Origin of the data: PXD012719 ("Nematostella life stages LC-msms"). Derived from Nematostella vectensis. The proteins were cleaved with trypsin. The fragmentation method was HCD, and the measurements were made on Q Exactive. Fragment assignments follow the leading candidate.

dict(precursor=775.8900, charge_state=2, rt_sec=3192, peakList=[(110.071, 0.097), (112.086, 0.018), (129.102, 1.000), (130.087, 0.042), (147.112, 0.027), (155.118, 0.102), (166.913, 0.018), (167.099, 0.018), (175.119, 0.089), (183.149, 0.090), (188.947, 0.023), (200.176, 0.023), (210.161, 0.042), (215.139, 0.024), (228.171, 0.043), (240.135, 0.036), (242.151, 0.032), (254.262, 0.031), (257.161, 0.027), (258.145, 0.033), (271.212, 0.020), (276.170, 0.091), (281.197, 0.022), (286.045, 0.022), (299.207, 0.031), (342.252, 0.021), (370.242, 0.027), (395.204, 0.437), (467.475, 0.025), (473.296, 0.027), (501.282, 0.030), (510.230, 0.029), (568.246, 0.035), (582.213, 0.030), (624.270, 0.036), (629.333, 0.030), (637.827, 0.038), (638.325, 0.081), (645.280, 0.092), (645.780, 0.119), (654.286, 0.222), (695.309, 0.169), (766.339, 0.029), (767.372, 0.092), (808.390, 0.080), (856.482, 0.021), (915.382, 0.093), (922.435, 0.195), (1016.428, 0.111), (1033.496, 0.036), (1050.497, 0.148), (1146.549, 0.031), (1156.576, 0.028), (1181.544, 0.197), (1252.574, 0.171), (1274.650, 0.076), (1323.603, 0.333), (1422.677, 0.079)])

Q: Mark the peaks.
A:
112.09 → imm(R-NH3)
175.12 → y1
200.18 → a2
210.16 → b2-H2O
228.17 → b2
242.15 → internal-VAA
271.21 → a3
281.20 → b3-H2O
299.21 → b3
370.24 → b4
395.20 → y3
501.28 → b5
510.23 → y4
624.27 → y5
629.33 → b6
695.31 → y6
767.37 → precursor-NH3^2
808.39 → y7
856.48 → b8
922.44 → y8
1050.50 → y9
1156.58 → b11
1181.54 → y10
1252.57 → y11
1323.60 → y12
1422.68 → y13

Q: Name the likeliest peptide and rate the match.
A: KVAAMQNLANDGYR
How sure: 99%

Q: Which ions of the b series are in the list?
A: b2, b3, b4, b5, b6, b8 and b11.